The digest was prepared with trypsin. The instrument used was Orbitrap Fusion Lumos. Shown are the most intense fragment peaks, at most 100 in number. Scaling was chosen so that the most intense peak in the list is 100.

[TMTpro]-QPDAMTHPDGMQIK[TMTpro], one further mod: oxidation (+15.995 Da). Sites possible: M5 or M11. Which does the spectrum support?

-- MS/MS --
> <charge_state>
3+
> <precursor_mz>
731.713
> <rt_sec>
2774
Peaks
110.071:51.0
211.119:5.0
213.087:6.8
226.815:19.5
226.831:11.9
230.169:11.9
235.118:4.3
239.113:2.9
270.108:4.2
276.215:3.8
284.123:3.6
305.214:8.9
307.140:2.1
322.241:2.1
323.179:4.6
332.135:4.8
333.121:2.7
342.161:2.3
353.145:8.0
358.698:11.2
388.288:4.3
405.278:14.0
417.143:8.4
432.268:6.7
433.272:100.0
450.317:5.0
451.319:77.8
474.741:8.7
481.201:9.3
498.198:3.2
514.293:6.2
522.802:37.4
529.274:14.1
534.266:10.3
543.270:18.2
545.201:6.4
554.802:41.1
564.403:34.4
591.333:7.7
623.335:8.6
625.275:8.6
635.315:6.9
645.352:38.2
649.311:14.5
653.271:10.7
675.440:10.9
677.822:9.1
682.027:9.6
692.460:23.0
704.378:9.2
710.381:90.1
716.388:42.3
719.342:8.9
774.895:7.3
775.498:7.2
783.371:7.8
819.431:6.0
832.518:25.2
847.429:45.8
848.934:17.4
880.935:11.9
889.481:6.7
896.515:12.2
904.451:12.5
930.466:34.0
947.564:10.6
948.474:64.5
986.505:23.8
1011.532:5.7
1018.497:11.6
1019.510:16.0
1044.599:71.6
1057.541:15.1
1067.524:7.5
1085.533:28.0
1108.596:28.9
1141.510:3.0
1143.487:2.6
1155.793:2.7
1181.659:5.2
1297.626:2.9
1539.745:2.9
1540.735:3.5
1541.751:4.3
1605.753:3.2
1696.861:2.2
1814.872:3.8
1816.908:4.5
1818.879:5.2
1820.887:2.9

y7²⁺ at 554.802, b5 at 847.429 and b6 at 948.474: consistent with M11, not with M5. The peptide is [TMTpro]-QPDAMTHPDGM[Oxidation]QIK[TMTpro], with the modification on M11.

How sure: 99%
Fragment assignments: y1 = 451.319, y2 = 564.403, y3 = 692.460, y5 = 896.515, y7 = 1108.596, y7²⁺ = 554.802, y8²⁺ = 623.335, y11²⁺ = 774.895, y13²⁺ = 880.935, b1 = 433.272, b3 = 645.352, b4 = 716.388, b5 = 847.429, b6 = 948.474, b7 = 1085.533, b7²⁺ = 543.270, b9 = 1297.626, b9²⁺ = 649.311, b10²⁺ = 677.822, y3-NH3 = 675.440, y4-CH4SO = 775.498, y5-CH4SO = 832.518, y7-CH4SO = 1044.599, y7-CH4SO²⁺ = 522.802, y8-CH4SO = 1181.659, y8-CH4SO²⁺ = 591.333, y13-CH4SO = 1696.861, y13-CH4SO²⁺ = 848.934, b6-H2O = 930.466, b7-H2O = 1067.524, b7-H2O²⁺ = 534.266, a1 = 405.278, a5 = 819.431, a7 = 1057.541, p-CH4SO³⁺ = 710.381, internal-TH-CO = 211.119, internal-PD = 213.087, internal-HP = 235.118, internal-TH = 239.113, internal-PDG = 270.108, internal-PDA = 284.123, internal-GM[Oxidation]Q = 333.121, internal-PDGM[Oxidation] = 417.143, internal-PDGM[Oxidation]Q = 545.201, internal-PDAMTH = 653.271, H immonium = 110.071, tag ion = 305.214